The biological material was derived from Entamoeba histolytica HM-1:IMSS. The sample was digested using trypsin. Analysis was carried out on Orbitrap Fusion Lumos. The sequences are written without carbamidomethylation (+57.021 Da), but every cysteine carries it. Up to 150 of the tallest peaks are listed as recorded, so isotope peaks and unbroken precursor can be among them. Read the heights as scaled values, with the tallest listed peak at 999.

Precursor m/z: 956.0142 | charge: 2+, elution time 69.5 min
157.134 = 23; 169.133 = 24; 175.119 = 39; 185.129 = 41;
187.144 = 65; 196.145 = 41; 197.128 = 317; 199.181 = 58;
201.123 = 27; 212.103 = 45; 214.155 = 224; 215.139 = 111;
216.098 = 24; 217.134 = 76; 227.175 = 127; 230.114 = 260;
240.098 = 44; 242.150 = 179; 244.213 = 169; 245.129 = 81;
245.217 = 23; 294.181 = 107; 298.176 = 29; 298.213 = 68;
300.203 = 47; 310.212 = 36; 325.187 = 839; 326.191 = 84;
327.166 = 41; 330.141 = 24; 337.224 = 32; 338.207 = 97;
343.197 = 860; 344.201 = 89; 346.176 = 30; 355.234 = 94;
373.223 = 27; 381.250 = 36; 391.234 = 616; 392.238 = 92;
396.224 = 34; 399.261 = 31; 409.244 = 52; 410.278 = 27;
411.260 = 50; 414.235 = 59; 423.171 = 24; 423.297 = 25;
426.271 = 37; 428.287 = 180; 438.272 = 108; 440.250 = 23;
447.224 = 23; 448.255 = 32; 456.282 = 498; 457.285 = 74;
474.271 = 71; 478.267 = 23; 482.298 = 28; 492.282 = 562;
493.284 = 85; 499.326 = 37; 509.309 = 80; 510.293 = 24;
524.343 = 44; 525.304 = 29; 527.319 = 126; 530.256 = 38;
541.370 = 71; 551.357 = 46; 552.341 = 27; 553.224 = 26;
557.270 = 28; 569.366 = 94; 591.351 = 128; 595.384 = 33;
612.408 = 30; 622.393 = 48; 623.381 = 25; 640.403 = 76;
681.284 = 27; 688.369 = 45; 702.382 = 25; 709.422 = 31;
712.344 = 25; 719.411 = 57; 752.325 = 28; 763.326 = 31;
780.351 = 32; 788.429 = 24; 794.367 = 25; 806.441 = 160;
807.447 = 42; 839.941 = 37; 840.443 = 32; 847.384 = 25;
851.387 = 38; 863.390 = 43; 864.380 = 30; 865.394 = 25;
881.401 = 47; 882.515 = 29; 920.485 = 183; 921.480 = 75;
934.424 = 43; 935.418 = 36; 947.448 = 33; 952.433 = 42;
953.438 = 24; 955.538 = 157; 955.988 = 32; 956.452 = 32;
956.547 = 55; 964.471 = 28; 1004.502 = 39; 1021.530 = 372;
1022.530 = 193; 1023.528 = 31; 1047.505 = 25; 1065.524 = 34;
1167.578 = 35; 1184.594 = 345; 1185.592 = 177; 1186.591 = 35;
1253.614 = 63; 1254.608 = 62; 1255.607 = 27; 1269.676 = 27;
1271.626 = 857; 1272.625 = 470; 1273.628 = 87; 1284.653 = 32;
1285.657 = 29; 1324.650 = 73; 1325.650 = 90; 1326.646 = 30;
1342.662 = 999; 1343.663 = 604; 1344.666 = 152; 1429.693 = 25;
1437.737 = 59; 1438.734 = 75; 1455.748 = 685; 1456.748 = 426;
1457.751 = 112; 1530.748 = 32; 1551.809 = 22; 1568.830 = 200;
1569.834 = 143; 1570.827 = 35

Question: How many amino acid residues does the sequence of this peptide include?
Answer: The peptide is 17 residues long.

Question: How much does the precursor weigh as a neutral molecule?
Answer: It is 1910.014 Da, since (m/z − 1.00728) × 2 gives that value.

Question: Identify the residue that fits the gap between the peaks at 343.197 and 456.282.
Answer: The spacing of 113.085 matches leucine or isoleucine (L/I), whose residue mass is 113.084.

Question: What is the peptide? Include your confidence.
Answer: {"LTQILASYTNSQVTPFK": "99%"}

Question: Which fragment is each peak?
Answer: 157.134 LA-CO internal, 185.129 LA internal, 187.144 a2, 197.128 b2-H2O, 199.181 IL-CO internal, 201.123 VT internal, 212.103 TQ-H2O internal, 214.155 QI-CO internal, 215.139 b2, 216.098 TN internal, 217.134 PF-CO internal, 227.175 IL internal, 230.114 TQ internal, 242.150 QI internal, 245.129 PF internal, 294.181 y2, 298.176 VTP internal, 298.213 ILA internal, 325.187 b3-H2O, 326.191 b3-H2O isotope, 330.141 NSQ internal, 343.197 b3, 344.201 b3 isotope, 346.176 TPF internal, 355.234 QIL internal, 373.223 y3-H2O, 391.234 y3, 392.238 y3 isotope, 426.271 QILA internal, 428.287 a4, 438.272 b4-H2O, 456.282 b4, 457.285 b4 isotope, 474.271 y4-H2O, 492.282 y4, 493.284 y4 isotope, 541.370 a5, 551.357 b5-H2O, 552.341 b5-NH3, 569.366 b5, 591.351 y5, 612.408 a6, 622.393 b6-H2O, 623.381 b6-NH3, 640.403 b6, 702.382 y6-NH3, 709.422 b7-H2O, 719.411 y6, 788.429 y7-H2O, 806.441 y7, 807.447 y7 isotope, 839.941 y15-H2O++, 840.443 y15-H2O++ isotope, 920.485 y8, 921.480 y8 isotope, 1004.502 y9-NH3, 1021.530 y9, 1022.530 y9 isotope, 1023.528 y9 2nd isotope, 1167.578 y10-NH3, 1184.594 y10, 1185.592 y10 isotope, 1186.591 y10 2nd isotope, 1253.614 y11-H2O, 1254.608 y11-H2O isotope, 1255.607 y11-H2O 2nd isotope, 1271.626 y11, 1272.625 y11 isotope, 1273.628 y11 2nd isotope, 1324.650 y12-H2O, 1325.650 y12-H2O isotope, 1326.646 y12-H2O 2nd isotope, 1342.662 y12, 1343.663 y12 isotope, 1344.666 y12 2nd isotope, 1437.737 y13-H2O, 1438.734 y13-H2O isotope, 1455.748 y13, 1456.748 y13 isotope, 1457.751 y13 2nd isotope, 1551.809 y14-NH3, 1568.830 y14, 1569.834 y14 isotope, 1570.827 y14 2nd isotope

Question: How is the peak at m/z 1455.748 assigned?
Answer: m/z 1455.748 is due to y13, that is, the last 13 residues (LASYTNSQVTPFK), charge 1+.

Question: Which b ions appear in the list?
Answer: b2, b3, b4, b5 and b6.

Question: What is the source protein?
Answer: Uncharacterized protein (EHI_010010, C4M0R5), residues 10 to 26.

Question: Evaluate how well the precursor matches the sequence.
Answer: The calculated m/z is 956.0147, so the error is -0.6 ppm.